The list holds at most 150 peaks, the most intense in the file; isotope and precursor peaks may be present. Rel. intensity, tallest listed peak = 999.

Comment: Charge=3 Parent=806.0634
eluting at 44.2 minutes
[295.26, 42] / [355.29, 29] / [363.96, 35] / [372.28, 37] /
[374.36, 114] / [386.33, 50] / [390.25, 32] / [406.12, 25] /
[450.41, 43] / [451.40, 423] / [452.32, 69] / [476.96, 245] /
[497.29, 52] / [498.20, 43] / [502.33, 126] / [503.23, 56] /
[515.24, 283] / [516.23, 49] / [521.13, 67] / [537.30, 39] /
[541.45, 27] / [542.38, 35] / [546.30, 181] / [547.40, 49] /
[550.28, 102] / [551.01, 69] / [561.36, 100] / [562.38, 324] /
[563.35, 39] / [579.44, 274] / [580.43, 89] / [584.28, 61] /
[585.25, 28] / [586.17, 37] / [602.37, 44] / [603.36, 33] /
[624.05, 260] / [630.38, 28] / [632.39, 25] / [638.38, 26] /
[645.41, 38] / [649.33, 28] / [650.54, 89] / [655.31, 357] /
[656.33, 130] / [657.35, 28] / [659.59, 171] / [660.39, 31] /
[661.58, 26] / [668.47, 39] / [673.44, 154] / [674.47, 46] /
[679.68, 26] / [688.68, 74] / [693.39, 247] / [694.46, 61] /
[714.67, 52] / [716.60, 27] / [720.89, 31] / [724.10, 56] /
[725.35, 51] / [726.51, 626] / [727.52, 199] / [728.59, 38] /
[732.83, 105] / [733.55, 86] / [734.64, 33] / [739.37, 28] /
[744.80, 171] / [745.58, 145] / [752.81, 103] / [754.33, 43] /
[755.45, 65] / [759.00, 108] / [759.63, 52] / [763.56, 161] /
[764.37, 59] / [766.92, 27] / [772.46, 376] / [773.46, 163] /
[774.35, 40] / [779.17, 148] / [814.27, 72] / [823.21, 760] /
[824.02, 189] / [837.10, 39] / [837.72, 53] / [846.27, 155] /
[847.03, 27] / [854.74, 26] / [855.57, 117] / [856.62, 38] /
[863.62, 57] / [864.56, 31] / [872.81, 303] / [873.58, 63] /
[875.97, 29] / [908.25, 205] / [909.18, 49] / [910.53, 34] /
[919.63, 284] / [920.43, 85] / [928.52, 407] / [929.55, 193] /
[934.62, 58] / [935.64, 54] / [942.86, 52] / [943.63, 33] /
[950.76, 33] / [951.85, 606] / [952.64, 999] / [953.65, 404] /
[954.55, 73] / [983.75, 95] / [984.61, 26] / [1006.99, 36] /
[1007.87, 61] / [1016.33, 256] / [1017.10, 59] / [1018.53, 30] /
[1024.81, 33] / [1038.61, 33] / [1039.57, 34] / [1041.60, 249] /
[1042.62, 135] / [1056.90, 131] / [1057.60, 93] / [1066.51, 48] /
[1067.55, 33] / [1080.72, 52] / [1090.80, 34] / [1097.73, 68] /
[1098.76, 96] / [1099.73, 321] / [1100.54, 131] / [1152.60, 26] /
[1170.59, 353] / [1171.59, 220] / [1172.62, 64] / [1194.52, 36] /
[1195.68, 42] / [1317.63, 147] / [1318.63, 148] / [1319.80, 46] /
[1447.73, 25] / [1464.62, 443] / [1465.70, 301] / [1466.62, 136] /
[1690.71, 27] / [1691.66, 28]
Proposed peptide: (+42.01)-TNQESAVRLEM(+15.99)M(+15.99)PEFQK(+304.21)
Est. probability: 0.99
PTMs: acetylation on the N-terminus, oxidation on M11, oxidation on M12 and an iTRAQ 8-plex tag on K17 | Calculated mass: 2415.1717 Da | Matched intensity: 69% | Bond coverage: 14 of 16 | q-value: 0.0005 | Protein: 5'-nucleotidase (Nt5c3a, A6K122) | Residues: 2-18 | Neutral mass: 2415.168 Da | Order not fixed by the main ion series: T1-Q3
Fragment ions: y1 at 451.40, y2 at 579.44, y3 at 726.51, y4 at 855.57, y5 at 952.64, y5++ at 476.96, y6 at 1099.73, y6++ at 550.28, y7++ at 624.05, y9++ at 744.80, y10++ at 823.21, y11++ at 872.81, y12++ at 908.25, y13++ at 951.85, y14++ at 1016.33, b3 at 386.33, b4 at 515.24, b5 at 602.37, b6 at 673.44, b7 at 772.46, b8 at 928.52, b9 at 1041.60, b10 at 1170.59, b11 at 1317.63, b11++ at 659.59, b12 at 1464.62, b12++ at 732.83, b14 at 1690.71, b14++ at 846.27, b15++ at 919.63, b16++ at 983.75, y2-H2O at 561.36, y2-NH3 at 562.38, y5-H2O at 934.62, b4-H2O at 497.29, b5-H2O at 584.28, b6-H2O at 655.31, b10-H2O at 1152.60, b11-H2O++ at 650.54, y1 isotope at 452.32, b4 isotope at 516.23, y2-NH3 isotope at 563.35, y2 isotope at 580.43, b6 isotope at 674.47, y3 isotope at 727.52, b7 isotope at 773.46, y4 isotope at 856.62, b8 isotope at 929.55, y5 isotope at 953.65, b9 isotope at 1042.62, y6 isotope at 1100.54, b10 isotope at 1171.59, b11 isotope at 1318.63, b12 isotope at 1465.70, b14 isotope at 1691.66

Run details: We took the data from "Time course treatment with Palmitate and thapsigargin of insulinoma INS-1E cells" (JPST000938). The material is from Rattus rattus. Conditions of this sample: material: INS-1E insulinoma cells; strain: INS-1E. Protease for the digest: trypsin. Acquisition: CID on LTQ Orbitrap Velos. Fragments were measured at unit resolution, so match them within 0.5 m/z.